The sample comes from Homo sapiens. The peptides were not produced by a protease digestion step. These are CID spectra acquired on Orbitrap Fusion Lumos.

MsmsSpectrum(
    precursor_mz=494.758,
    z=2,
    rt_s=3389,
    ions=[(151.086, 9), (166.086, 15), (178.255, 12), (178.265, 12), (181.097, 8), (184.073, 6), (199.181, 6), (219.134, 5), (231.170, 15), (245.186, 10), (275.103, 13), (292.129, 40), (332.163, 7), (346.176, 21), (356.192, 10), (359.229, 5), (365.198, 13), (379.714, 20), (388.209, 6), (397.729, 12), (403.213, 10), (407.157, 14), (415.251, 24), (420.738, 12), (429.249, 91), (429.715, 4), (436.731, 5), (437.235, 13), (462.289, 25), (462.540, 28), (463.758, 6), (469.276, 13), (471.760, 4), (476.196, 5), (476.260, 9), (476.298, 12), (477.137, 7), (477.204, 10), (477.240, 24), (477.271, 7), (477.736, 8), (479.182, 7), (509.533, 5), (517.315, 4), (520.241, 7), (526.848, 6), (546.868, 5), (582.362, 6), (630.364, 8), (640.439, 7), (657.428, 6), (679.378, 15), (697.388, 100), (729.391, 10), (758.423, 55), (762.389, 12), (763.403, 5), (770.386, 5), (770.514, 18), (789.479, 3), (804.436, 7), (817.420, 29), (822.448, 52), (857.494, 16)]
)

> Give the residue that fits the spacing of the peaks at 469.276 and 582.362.
Here the gap is 113.086, a match for leucine or isoleucine (L/I) with its residue mass of 113.084.

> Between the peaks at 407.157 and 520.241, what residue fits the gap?
The gap amounts to 113.084; the matching residue is leucine or isoleucine (L/I) at residue mass 113.084.

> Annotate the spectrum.
y2 (219.134), b2-17 (275.103), b2 (292.129), y3 (356.192), b3 (407.157), y4 (469.276), b4 (520.241), y5 (582.362), y6-18 (679.378), y6 (697.388), b6 (770.386)

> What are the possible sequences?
{"YQDIIHSI": "confident"}
Likely co-fragmented peptide: AM(+15.99)IKGLQVL (2+), giving y2 (231.170), b3 (332.163), y3 (359.229), b6 (630.364), y6 (657.428), b7 (758.423), y7 (770.514), b8 (857.494)